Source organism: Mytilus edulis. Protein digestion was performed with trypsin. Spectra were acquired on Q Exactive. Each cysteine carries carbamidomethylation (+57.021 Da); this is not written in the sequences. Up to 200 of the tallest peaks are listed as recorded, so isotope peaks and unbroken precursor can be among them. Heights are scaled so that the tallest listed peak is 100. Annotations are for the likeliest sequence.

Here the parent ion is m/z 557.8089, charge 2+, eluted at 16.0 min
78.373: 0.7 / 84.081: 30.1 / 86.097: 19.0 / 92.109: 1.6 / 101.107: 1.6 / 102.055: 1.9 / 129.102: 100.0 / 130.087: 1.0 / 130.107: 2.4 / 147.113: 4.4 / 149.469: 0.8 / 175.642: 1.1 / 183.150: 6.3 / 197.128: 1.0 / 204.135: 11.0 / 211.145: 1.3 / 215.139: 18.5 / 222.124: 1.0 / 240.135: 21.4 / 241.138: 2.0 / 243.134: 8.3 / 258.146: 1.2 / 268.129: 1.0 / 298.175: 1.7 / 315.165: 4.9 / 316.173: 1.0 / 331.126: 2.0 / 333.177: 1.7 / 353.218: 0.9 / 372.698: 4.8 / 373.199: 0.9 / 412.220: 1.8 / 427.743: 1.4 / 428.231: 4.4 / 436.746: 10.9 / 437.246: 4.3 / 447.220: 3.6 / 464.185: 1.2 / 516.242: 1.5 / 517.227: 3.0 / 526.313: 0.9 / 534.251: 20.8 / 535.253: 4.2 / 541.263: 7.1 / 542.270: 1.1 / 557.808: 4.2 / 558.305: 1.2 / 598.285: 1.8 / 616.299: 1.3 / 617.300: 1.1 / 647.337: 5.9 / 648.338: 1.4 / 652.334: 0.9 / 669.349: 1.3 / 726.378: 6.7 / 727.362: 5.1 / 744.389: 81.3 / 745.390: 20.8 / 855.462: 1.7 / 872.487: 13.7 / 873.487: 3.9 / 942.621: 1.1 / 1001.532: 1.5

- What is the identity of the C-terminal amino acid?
  K, that is, lysine.

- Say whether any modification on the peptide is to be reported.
  No modifications to list.

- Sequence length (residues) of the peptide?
  Length: 10 residues.

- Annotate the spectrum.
  147.113 y(1); 204.135 y(2); 333.177 y(3); 447.220 y(4); 534.251 y(5); 647.337 y(6); 744.389 y(7); 372.698 y(7)^2; 872.487 y(8); 436.746 y(8)^2; 1001.532 y(9); 243.134 b(2); 129.102 y(1)-H2O; 130.087 y(1)-NH3; 315.165 y(3)-H2O; 516.242 y(5)-H2O; 517.227 y(5)-NH3; 726.378 y(7)-H2O; 727.362 y(7)-NH3; 855.462 y(8)-NH3; 427.743 y(8)-H2O^2; 428.231 y(8)-NH3^2; 353.218 b(3)-H2O; 215.139 a(2); 557.808 parent^2; 183.150 internal PI-CO; 211.145 internal PI; 240.135 internal EK-H2O; 258.146 internal EK; 298.175 internal PIS; 331.126 internal SNE; 412.220 internal PISN; 541.263 internal PISNE; 598.285 internal PISNEG; 84.081 imm(K-NH3); 86.097 imm(L/I); 101.107 imm(K); 102.055 imm(E); 130.107 y(1)-H2O 13C; 241.138 internal EK-H2O 13C; 373.199 y(7)^2 13C; 437.246 y(8)^2 13C; 535.253 y(5) 13C; 542.270 internal PISNE 13C; 558.305 parent^2 13C; 648.338 y(6) 13C; 745.390 y(7) 13C; 873.487 y(8) 13C

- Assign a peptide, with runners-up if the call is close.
  LEKPISNEGK (99%)